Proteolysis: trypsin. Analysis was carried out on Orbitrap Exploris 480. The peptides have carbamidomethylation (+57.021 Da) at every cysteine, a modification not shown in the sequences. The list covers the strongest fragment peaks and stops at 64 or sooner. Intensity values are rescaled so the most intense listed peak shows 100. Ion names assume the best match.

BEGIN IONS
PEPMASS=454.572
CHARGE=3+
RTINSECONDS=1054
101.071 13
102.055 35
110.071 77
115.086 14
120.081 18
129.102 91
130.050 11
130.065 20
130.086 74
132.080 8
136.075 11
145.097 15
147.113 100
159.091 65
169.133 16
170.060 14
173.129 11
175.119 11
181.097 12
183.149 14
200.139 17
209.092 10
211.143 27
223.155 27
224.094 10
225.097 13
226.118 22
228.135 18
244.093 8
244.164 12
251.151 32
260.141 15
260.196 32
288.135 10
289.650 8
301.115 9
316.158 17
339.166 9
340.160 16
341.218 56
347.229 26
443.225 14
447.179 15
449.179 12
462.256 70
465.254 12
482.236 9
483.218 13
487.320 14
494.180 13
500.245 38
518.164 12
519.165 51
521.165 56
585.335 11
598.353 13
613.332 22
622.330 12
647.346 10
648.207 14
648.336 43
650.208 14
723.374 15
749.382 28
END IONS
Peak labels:
y1	147.113
y2	260.196
y3	347.229
y4	462.256
y5	648.336
y6	749.382
b2	200.139
b4	443.225
b5	500.245
b6	613.332
y1-H2O	129.102
y1-NH3	130.086
y5-NH3²⁺	316.158
b5-H2O	482.236
b5-NH3	483.218
a6	585.335
NEG internal	301.115
immonium E	102.055
immonium W	159.091
Best candidate: KANEGLTWN[Deamidated]SLK
Reliability: 99%
Modified residues: deamidation on N9 | Monoisotopic mass: 1360.6987 Da | Bond coverage: 9 of 11 | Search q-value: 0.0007 | Precursor neutral mass: 1360.694 Da